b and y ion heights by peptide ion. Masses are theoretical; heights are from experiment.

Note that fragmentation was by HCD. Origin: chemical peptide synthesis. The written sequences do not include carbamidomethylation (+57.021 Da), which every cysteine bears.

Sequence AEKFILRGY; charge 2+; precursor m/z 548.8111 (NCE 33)
182.0812	5	y1
201.0870	8	b2
239.1026	1	y2
329.1819	3	b3
395.2037	7	y3
429.7634	2	b7(2+)
448.7713	24	y7(2+)
476.2504	12	b4
508.2878	22	y4
513.2925	4	y8(2+)
589.3344	2	b5
621.3719	53	y5
768.4403	100	y6
896.5353	25	y7
1025.5779	1	y8

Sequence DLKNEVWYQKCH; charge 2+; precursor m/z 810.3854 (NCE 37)
156.0768	100	y1
229.1183	9	b2
316.1074	56	y2
357.2133	6	b3
444.2024	32	y3
471.2562	20	b4
572.2609	11	y4
600.2988	12	b5
696.3299	3	y10(2+)
699.3672	4	b6
735.3243	22	y5
885.4465	3	b7
921.4036	17	y6
1020.4720	6	y7
1149.5146	4	y8
1263.5575	6	y9

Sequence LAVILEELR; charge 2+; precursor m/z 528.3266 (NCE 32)
175.1190	8	y1
185.1284	84	b2
284.1969	50	b3
288.2030	19	y2
330.1898	3	y5(2+)
386.7318	2	y6(2+)
397.2809	8	b4
417.2456	12	y3
546.2882	38	y4
659.3723	100	y5
772.4564	75	y6
871.5247	44	y7
942.5618	17	y8

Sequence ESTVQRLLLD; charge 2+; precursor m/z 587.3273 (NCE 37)
134.0448	24	y1
217.0819	16	b2
247.1288	86	y2
318.1296	10	b3
351.1825	9	b6(2+)
360.2129	2	y3
407.7245	4	b7(2+)
417.1980	2	b4
629.3981	41	y5
701.3577	42	b6
757.4567	100	y6
814.4418	47	b7
856.5251	57	y7
927.5258	58	b8
957.5728	47	y8
1040.6099	2	b9
1044.6047	12	y9

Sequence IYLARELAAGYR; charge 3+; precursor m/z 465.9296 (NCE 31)
175.1190	11	y1
277.1547	8	b2
395.2037	4	y3
466.2408	9	y4
468.2565	2	y8(2+)
503.7751	20	y9(2+)
537.2780	6	y5
560.3171	100	y10(2+)
641.8488	44	y11(2+)
650.3621	2	y6
746.4196	3	b6
779.4046	1	y7

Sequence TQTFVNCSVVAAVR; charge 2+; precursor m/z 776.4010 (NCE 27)
175.1190	11	y1
230.1135	84	b2
274.1874	9	y2
331.1612	35	b3
345.2245	16	y3
416.2616	28	y4
431.2342	4	y8(2+)
478.2296	15	b4
488.2556	2	y9(2+)
515.3300	24	y5
537.7899	4	y10(2+)
577.2980	11	b5
611.3240	3	y11(2+)
614.3984	9	y6
661.8479	9	y12(2+)
691.3409	3	b6
701.4304	25	y7
725.8772	2	y13(2+)
851.3716	2	b7
861.4611	29	y8
975.5040	100	y9
1074.5724	52	y10
1136.5405	1	b10
1221.6409	36	y11
1322.6885	50	y12